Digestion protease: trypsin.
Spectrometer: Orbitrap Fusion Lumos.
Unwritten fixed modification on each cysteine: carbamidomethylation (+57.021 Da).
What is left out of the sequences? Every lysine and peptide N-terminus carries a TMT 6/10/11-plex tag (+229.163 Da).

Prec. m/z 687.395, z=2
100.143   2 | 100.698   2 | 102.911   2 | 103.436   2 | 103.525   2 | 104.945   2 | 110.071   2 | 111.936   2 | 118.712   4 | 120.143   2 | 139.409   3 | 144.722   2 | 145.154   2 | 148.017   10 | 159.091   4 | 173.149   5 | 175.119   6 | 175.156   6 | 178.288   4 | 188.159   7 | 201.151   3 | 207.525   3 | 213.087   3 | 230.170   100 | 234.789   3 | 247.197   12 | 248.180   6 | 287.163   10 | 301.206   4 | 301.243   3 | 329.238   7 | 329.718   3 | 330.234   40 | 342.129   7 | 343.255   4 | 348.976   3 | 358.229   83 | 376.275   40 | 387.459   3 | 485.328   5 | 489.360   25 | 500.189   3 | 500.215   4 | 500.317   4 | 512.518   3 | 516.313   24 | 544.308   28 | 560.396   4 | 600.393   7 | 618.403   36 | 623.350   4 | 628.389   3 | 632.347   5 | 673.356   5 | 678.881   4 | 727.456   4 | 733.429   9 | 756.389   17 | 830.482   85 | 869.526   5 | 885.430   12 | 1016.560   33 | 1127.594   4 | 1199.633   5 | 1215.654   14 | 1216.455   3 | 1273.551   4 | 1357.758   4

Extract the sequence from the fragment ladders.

In neutral form, the 2+ precursor at m/z 687.395 has a mass of 1372.775 Da.

y series, read from the C-terminus, starting from water plus a proton (19.018):
y1 376.275: +357.257 = K(+229.16)
y2 489.360: +113.085 = L/I
y3 618.403: +129.043 = E
y4 733.429: +115.026 = D
y5 830.482: +97.053 = P
y6 1016.560: +186.078 = W
Delta mass, final y ion to intact peptide (MH+): 357.22 = Q with the terminal +229.16

b ladder from the N-terminus, baseline proton = 1.007:
b1 358.229: +357.222 = Q with the terminal +229.16
b2 544.308: +186.079 = W
b4 756.389: +212.081 = tentatively D + P, order unknown
b5 885.430: +129.041 = E
From the final b ion to the full peptide (MH+, water subtracted): 470.34 = tentatively K(+229.16) + L/I, order unknown

Result: QWPDELK, 1372.776 Da (calculated). Caveat: nothing in these steps tells L from I.

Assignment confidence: firm
Assignments:
159.091  W immonium
213.087  internal PD
230.170  cleaved tag
330.234  a1
342.129  internal PDE
358.229  b1
376.275  y1
489.360  y2
516.313  a2
544.308  b2
600.393  y3-H2O
618.403  y3
623.350  b3-H2O
678.881  precursor-NH3(2+)
733.429  y4
756.389  b4
830.482  y5
885.430  b5
1016.560  y6